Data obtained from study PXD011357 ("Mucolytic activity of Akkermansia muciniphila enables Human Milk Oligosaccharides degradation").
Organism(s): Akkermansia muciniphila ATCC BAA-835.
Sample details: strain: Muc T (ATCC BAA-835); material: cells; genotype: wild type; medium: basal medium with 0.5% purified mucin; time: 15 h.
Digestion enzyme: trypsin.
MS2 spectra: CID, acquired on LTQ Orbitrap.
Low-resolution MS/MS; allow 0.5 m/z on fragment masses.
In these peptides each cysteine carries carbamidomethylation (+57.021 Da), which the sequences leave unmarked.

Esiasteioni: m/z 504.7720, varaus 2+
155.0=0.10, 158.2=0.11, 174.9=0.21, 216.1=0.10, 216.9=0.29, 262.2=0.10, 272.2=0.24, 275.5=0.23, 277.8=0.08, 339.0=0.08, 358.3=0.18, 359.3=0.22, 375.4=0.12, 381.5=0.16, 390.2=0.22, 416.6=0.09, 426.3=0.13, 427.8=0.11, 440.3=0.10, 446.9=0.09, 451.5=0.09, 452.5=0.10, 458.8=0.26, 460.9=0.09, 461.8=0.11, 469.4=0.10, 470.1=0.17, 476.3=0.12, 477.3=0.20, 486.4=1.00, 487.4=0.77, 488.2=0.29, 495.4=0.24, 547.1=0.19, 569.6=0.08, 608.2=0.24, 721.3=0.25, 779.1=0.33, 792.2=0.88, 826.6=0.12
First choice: SEAISNLFK
Confidence in the match: near certain
Molecular formula: C45H73N11O15
Mass error: +0.7 ppm
Intensity explained: 24%
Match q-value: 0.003
Organism: Akkermansia muciniphila
Precursor neutral mass: 1007.529 Da
What each peak is: y7 792.2; b2 216.9; y6 721.3; y5 608.2; y3-NH3 390.2; b5-H2O 470.1